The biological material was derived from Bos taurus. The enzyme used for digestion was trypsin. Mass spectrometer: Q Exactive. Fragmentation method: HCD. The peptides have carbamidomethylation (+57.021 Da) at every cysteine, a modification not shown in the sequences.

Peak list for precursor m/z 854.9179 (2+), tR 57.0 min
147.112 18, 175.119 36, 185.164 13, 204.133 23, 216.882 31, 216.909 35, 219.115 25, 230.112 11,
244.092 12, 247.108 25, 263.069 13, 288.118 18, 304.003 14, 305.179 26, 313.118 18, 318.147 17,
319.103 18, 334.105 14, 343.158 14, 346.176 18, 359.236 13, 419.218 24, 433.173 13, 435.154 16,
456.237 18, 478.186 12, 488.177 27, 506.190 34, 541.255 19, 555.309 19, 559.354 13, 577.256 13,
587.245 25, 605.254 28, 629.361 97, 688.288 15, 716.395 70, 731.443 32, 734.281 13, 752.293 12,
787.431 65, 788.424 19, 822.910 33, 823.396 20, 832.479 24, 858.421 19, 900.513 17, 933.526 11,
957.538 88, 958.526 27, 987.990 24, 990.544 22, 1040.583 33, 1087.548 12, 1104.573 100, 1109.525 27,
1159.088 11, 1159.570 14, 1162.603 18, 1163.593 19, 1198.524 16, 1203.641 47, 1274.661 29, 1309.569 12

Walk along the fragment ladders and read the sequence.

Charge 2+ and m/z 854.9179 put the neutral mass of the precursor at 1707.821 Da.

We read the y series from the C-terminus, starting from water plus a proton (19.018):
y1 147.112: +128.094 = K
y2 204.133: +57.021 = G
y3 305.179: +101.046 = T
y4 419.218: +114.039 = N
y6 629.361: +210.143 = a gap that could be L/I + P
y7 716.395: +87.034 = S
y8 787.431: +71.036 = A
y9 900.513: +113.082 = L/I
y10 957.538: +57.025 = G
y11 1104.573: +147.035 = M(+15.99)
y12 1203.641: +99.068 = V
y13 1274.661: +71.020 = A
From the last y ion up to MH+: 434.17 = a gap of unknown composition

b ions in order from the N-terminus, measured from a proton (1.007):
b ion 288.118: +287.111 = a gap that could be T + W
b ion 435.154: +147.036 = M(+15.99)
b ion 506.190: +71.036 = A
b ion 605.254: +99.064 = V
b ion 752.293: +147.039 = M(+15.99)

Together the steps give [287.111]M[+15.9949]AVM[+15.9949]GLAS[210.143]NTGK, with each open stretch written as its mass. L stands for leucine or isoleucine, which have the same mass.

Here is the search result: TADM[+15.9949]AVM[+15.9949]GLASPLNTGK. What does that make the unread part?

287.111 = TAD (calculated 287.112)
210.143 = PL (calculated 210.137)
Total: 1707.817 Da calculated, 1707.821 Da from the precursor.

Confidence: 99%
Ion assignments: {"147.112": "y(1)", "204.133": "y(2)", "219.115": "int VM[+15.9949]-CO", "247.108": "int VM[+15.9949]", "263.069": "int DM[+15.9949]", "288.118": "b(3)", "305.179": "y(3)", "318.147": "int M[+15.9949]AV", "334.105": "int ADM[+15.9949]", "419.218": "y(4)", "433.173": "int DM[+15.9949]AV", "435.154": "b(4)", "488.177": "b(5)-H2O", "506.190": "b(5)", "587.245": "b(6)-H2O", "605.254": "b(6)", "629.361": "y(6)", "716.395": "y(7)", "734.281": "b(7)-H2O", "752.293": "b(7)", "787.431": "y(8)", "822.910": "prec-CH4SO++", "900.513": "y(9)", "957.538": "y(10)", "1087.548": "y(11)-NH3", "1104.573": "y(11)", "1203.641": "y(12)", "1274.661": "y(13)"}